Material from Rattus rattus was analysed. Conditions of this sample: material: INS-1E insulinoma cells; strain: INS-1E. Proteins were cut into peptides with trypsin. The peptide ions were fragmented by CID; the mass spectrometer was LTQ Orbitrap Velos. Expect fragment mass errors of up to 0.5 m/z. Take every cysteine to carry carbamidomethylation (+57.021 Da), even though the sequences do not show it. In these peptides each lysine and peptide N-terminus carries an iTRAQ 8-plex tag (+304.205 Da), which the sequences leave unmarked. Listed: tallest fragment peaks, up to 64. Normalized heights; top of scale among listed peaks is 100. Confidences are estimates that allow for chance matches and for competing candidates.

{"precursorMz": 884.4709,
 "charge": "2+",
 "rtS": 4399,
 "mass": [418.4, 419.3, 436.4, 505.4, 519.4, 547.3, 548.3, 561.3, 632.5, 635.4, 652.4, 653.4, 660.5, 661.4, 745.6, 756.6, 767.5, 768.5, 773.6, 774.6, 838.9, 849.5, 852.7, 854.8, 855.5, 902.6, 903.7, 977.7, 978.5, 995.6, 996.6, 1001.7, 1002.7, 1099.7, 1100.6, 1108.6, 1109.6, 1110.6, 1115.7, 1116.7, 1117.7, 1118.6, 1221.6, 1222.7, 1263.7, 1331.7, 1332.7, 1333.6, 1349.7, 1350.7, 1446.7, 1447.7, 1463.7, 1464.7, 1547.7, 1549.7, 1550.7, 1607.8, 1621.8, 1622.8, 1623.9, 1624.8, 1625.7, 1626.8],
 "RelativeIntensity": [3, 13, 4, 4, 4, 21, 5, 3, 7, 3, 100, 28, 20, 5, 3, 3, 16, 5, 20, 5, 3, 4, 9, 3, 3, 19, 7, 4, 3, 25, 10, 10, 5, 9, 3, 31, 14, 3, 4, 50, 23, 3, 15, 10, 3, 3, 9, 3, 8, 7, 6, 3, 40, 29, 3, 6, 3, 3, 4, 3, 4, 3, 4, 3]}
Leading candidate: NQLLEVDFCIGR 99%
PTMs: only the fixed ones | Formula: C70[13C]7H126N21[15N]O23S | Calculated mass: 1766.9292 Da | Precursor error: -1.1 ppm | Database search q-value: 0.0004 | Protein match: COP9 (Constitutive photomorphogenic) homolog, subunit 7b (Arabidopsis thaliana) (Predicted), isoform CRA_b (Cops7b, A6JWJ3) | Precursor neutral mass: 1766.927 Da
Fragment matches: [(419.3, "b1"), (505.4, "y4"), (519.4, "a2"), (547.3, "b2"), (548.3, "b2 13C"), (632.5, "a3"), (635.4, "y5-17"), (652.4, "y5"), (653.4, "y5 13C"), (660.5, "b3"), (661.4, "b3 13C"), (745.6, "a4"), (756.6, "b4-17"), (767.5, "y6"), (768.5, "y6 13C"), (773.6, "b4"), (774.6, "b4 13C"), (849.5, "y7-17"), (902.6, "b5"), (903.7, "b5 13C"), (977.7, "y8-18"), (995.6, "y8"), (996.6, "y8 13C"), (1001.7, "b6"), (1002.7, "b6 13C"), (1099.7, "b7-17"), (1100.6, "b7-17 13C"), (1108.6, "y9"), (1109.6, "y9 13C"), (1116.7, "b7"), (1117.7, "b7 13C"), (1221.6, "y10"), (1222.7, "y10 13C"), (1263.7, "b8"), (1331.7, "y11-18"), (1332.7, "y11-17"), (1333.6, "y11-17 13C"), (1349.7, "y11"), (1350.7, "y11 13C")]